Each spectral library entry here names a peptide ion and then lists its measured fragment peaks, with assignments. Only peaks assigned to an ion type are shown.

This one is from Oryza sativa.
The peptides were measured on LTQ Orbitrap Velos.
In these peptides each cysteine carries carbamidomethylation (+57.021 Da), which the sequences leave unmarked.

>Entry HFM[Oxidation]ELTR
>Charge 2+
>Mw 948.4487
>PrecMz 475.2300
[812.394,298] = y6
[775.361,12] = b6
[665.325,314] = y5
[466.224,16] = parent-H2O++
[285.135,197] = b2
[257.140,317] = a2
[175.119,272] = y1
[158.092,36] = y1-NH3
[120.081,132] = imm F
[112.087,26] = imm R-NH3
[110.072,999] = imm H
[102.056,25] = imm E
$$$$
Certainty: 0.95